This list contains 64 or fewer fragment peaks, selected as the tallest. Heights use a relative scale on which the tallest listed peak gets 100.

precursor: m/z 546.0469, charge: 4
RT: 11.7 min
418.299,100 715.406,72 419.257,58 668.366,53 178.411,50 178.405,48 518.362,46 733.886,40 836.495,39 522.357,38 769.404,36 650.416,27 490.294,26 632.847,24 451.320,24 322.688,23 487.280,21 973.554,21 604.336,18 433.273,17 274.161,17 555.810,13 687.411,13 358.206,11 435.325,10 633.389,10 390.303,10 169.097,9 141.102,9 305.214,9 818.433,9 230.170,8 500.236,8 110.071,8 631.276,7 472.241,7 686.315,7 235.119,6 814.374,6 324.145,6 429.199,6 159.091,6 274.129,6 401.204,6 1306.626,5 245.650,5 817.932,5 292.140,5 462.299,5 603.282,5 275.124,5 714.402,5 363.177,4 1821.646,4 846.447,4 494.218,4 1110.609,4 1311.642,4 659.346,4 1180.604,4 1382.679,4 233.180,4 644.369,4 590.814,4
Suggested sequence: (+304.21)-NAGPAMAGPHHWQAK(+304.21)
Assignment confidence: firm, 99%
Modifications: a TMTpro tag on the N-terminus and a TMTpro tag on K15
Molecular formula: C85[13C]14H151N25[15N]4O24S
Share of listed intensity explained: 60%
Taxon: Homo sapiens
Peak annotations: b5+ 715.406, b1+ 419.257, y9++ 668.366, y10++ 733.886, y4+ 836.495, y2+ 522.357, y11++ 769.404, y3+ 650.416, b2+ 490.294, y8++ 632.847, y1+ 451.320, y5++ 487.280, y5+ 973.554, y7++ 604.336, y6++ 555.810, a5+ 687.411, y3-NH3+ 633.389, internal PA 169.097, internal PA-CO 141.102, whole tag 305.214, y12++ M+1 818.433, immonium H 110.071, internal PHHWQ 686.315, internal PH 235.119, internal HW 324.145, internal GPHH 429.199, immonium W 159.091, y12++ 817.932, internal GPH 292.140, a2+ 462.299, internal HH 275.124, internal AGPH 363.177, b6+ 846.447, y6+ 1110.609, b4+ 644.369

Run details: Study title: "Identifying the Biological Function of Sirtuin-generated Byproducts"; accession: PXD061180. The analysed material came from Homo sapiens. Sample details: strain: HCT116; material: cell lysate; extract: soluble fraction after 48-58 °C heat gradient; multiplexed treatments: water control, O-acetyl-ADP-ribose, ADP-ribose, nicotinamide, NAD, AMP (1 mM each). The proteins had been digested by trypsin. Fragmentation: HCD; instrument: Orbitrap Fusion Lumos.